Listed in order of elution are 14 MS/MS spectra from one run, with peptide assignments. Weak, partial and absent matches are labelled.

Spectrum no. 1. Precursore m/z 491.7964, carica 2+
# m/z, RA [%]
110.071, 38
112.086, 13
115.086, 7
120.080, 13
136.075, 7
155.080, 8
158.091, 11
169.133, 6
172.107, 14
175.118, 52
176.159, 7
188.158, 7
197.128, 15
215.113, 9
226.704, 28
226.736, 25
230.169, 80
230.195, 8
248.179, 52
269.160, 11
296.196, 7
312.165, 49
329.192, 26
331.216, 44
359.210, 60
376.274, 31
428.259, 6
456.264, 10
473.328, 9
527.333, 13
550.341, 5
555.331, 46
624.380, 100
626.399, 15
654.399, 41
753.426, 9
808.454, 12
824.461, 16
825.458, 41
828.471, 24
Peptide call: (+229.16)-EPVVPGR, 90%
Peak assignments:
Imm-R-NH3	112.086
internal-PG	155.080
y1-NH3	158.091
internal-PV-CO	169.133
y1	175.118
internal-PV	197.128
y2-NH3	215.113
tag ion	230.169
internal-PVV	296.196
y3-NH3	312.165
y3	329.192
a1	331.216
b1	359.210
y4	428.259
b2	456.264
y5	527.333
b3	555.331
y6	624.380
a4	626.399
b4	654.399

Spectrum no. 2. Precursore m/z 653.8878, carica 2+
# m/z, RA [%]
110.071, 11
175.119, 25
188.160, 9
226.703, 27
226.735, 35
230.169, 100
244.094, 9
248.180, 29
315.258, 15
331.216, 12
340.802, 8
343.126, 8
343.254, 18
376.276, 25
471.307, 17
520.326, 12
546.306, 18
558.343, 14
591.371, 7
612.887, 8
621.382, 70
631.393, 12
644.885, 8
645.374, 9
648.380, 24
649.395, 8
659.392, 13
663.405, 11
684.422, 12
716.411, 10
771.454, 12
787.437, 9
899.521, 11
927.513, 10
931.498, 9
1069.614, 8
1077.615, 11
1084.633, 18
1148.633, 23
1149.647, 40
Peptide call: (+229.16)-TTNLGAGSK(+229.16), 95%
Peak assignments:
tag ion	230.169
b1	331.216
y1	376.276
y3	520.326
b3	546.306
y4	591.371
a4	631.393
parent-H2O²⁺	644.885
parent-NH3²⁺	645.374
y5	648.380
y5 iso1	649.395
b4	659.392
b5	716.411
b6	787.437
b8	931.498

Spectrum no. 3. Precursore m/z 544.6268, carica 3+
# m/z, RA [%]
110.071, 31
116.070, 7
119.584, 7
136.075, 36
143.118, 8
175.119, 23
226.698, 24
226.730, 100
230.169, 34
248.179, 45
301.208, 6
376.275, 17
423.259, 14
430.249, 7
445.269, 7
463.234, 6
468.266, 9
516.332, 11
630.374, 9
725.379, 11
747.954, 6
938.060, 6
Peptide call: no confident match

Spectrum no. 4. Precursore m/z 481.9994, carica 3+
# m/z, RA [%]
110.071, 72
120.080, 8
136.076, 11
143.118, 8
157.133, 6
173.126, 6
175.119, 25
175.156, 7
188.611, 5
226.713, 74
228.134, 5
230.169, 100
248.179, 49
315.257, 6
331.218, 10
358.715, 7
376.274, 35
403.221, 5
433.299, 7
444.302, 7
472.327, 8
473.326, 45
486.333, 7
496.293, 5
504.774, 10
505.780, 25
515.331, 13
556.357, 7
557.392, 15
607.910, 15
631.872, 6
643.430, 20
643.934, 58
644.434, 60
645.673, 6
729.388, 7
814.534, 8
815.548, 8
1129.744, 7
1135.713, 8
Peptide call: no peptide assigned

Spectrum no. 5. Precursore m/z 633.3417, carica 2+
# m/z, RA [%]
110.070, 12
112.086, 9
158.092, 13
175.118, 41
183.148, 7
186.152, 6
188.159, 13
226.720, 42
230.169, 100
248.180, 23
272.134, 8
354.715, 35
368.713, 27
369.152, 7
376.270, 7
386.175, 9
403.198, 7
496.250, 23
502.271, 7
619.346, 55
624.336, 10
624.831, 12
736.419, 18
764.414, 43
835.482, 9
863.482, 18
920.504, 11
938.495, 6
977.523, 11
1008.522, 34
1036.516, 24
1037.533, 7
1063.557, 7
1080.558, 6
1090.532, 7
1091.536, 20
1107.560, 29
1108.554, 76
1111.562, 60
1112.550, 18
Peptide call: no reliable match

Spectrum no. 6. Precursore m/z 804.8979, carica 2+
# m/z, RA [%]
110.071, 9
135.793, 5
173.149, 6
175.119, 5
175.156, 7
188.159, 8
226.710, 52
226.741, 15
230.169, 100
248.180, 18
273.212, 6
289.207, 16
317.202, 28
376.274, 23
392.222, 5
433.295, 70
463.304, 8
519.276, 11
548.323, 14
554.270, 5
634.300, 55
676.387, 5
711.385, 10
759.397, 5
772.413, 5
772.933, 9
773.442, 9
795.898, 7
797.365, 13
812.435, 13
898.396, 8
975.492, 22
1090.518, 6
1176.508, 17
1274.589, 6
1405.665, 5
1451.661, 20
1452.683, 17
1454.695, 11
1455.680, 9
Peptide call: (+229.16)-SYSSPM(+15.99)YDGK(+229.16), 95%
Peak assignments:
tag ion	230.169
a1	289.207
b1	317.202
y1	376.274
y2	433.295
y3	548.323
y4	711.385
parent-H2O²⁺	795.898
b8	1176.508
y9-H2O	1274.589

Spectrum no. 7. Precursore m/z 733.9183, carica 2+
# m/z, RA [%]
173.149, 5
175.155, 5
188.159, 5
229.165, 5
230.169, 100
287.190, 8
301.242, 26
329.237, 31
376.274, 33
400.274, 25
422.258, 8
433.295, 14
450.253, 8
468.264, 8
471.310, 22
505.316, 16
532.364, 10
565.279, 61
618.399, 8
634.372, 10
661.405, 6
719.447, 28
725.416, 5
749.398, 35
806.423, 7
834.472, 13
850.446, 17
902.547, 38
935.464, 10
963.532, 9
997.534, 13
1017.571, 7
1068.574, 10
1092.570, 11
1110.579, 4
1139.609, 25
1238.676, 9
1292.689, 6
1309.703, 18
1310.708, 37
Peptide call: not identified
Several fragments fit a peptide of similar m/z: (+229.16)-VAAYDTIEK(+229.16) (2+), giving y1 376.274, b2 400.274, b3 471.310, y2 505.316, y3 618.399, b4 634.372, y4 719.447, b5 749.398, y5 834.472, b6 850.446, b7 963.532, y6 997.534, y7 1068.574, b8 1092.570, y8 1139.609

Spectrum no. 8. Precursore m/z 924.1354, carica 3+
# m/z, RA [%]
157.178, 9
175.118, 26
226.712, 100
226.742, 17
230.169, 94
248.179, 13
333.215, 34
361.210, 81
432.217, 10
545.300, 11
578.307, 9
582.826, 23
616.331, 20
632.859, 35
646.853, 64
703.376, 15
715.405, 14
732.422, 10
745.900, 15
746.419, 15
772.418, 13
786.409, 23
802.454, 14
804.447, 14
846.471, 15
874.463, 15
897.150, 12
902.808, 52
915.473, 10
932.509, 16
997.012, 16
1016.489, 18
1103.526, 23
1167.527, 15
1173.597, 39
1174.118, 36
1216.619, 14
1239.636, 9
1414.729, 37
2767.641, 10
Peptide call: no peptide assigned

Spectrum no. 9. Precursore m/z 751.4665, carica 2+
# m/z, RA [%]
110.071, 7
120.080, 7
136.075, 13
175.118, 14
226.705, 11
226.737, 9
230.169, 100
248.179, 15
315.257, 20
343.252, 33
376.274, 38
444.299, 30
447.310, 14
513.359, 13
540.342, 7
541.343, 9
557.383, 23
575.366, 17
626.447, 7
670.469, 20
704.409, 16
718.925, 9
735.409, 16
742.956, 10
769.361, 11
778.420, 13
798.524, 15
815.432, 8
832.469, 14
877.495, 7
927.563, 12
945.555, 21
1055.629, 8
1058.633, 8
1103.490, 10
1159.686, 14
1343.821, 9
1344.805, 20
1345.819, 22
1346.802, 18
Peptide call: (+229.16)-ITLLGQDGVK(+229.16), 85%; (+229.16)-ITLLQGDGVK(+229.16), 5%
These differ by one swap of neighbours.
Peak assignments for the first candidate:
tag ion	230.169
a1	315.257
b1	343.252
y1	376.274
b2	444.299
b3	557.383
b4	670.469
parent-NH3²⁺	742.956
y6-NH3	815.432
y6	832.469
y7	945.555
y8	1058.633
y9	1159.686

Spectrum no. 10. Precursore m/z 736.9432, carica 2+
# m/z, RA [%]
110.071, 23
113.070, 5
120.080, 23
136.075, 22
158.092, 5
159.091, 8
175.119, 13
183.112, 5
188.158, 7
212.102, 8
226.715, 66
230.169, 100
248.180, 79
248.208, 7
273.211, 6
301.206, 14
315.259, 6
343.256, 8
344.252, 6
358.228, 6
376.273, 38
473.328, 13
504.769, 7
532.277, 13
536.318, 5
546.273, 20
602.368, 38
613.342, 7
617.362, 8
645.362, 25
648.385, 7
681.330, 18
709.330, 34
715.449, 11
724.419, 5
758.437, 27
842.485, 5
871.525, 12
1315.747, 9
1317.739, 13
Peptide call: (+229.16)-AAC(+57.02)LILPEK(+229.16), 90%
Peak assignments:
tag ion	230.169
a1	273.211
b1	301.206
a2	344.252
y4²⁺	358.228
y1	376.273
b3	532.277
y3	602.368
a4	617.362
b4	645.362
y4	715.449
b5	758.437
b6	871.525

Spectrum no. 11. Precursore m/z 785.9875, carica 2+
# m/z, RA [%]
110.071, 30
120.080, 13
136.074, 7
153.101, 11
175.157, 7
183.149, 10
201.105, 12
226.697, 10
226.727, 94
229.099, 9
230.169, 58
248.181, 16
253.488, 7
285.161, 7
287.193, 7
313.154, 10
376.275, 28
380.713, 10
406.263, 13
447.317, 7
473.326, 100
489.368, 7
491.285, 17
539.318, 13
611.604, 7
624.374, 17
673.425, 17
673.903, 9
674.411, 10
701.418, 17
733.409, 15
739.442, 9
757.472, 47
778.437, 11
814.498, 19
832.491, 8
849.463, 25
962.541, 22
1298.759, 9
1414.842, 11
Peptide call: (+229.16)-GFGPLLPGNLK(+229.16), 95%
Peak assignments:
Imm-F	120.080
tag ion	230.169
internal-GNL	285.161
b1	287.193
y1	376.275
a2	406.263
y2	489.368
b3	491.285
a5	673.425
b5	701.418
y5	757.472
b6	814.498

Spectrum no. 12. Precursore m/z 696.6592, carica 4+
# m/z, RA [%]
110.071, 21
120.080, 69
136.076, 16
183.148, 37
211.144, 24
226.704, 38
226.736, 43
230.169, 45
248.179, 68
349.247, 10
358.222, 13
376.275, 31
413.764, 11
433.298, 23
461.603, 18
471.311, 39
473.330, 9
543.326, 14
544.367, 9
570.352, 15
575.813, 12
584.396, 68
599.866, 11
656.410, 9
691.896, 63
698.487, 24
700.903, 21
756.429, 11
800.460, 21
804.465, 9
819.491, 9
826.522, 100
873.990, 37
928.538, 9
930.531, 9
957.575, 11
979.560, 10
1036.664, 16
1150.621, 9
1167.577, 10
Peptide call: no reliable match

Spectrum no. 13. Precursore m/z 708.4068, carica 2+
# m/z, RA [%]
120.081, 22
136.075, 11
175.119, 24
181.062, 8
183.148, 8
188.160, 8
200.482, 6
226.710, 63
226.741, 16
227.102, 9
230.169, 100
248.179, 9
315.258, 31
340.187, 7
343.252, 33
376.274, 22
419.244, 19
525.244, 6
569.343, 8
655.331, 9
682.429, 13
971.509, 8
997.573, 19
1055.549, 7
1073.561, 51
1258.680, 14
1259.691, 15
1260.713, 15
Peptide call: (+229.16)-LPEILSDMIR, 90%
Peak assignments:
y1	175.119
tag ion	230.169
a1	315.258
internal-PEI	340.187
b1	343.252
y3	419.244
b3	569.343
internal-PEILSD	655.331
b4	682.429
b7	997.573
y9-H2O	1055.549
y9	1073.561

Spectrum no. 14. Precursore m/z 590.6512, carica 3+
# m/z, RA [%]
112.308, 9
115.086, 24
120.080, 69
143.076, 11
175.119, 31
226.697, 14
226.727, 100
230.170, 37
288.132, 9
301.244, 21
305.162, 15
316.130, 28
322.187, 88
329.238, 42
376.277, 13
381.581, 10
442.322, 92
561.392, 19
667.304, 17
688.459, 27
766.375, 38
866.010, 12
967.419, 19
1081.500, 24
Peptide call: no confident match

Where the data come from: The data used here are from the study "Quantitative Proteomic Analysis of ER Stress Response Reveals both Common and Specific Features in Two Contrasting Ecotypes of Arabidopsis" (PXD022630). This one is from Arabidopsis thaliana. Recorded for this sample: material: whole seedlings. The proteins had been digested by trypsin. Tandem mass spectra were obtained on Q Exactive by means of HCD fragmentation.